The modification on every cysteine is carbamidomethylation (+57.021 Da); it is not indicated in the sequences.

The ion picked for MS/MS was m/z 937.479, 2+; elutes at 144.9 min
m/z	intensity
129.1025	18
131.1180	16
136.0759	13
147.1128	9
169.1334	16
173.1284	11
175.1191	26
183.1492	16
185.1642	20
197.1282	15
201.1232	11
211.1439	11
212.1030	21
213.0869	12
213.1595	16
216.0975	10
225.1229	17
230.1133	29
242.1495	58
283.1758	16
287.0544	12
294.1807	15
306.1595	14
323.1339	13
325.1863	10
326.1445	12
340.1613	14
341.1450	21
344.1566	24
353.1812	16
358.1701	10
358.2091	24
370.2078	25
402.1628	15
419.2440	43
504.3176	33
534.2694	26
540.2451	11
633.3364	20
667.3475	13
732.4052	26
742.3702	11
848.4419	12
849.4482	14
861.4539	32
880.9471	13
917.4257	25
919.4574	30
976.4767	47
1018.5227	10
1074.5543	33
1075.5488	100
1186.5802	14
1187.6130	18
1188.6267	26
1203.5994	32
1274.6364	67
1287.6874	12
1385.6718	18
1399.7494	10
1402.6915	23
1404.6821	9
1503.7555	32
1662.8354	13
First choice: LQQTQAQVDEVVDIMR picked at isotope +1 (probable)
Formula: C78H133N23O28S | Theoretical neutral mass: 1871.9411 Da | Backbone bonds with an ion: 14 of 15
Matched peaks: y1 = 175.1191; QT-18 internal = 212.1030; b2-17 = 225.1229; QT internal = 230.1133; b2 = 242.1495; y2 = 306.1595; QQT-18 internal = 340.1613; b3-17 = 353.1812; QQT internal = 358.1701; b3 = 370.2078; y3 = 419.2440; y4 = 534.2694; y5 = 633.3364; y6 = 732.4052; y7 = 861.4539; y8 = 976.4767; y9 = 1075.5488; y10-17 = 1186.5802; y10 = 1203.5994; y11 = 1274.6364; y12-17 = 1385.6718; y12 = 1402.6915; y13 = 1503.7555

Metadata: Sample species: Homo sapiens. The protease here was trypsin. How were the ions fragmented? By HCD.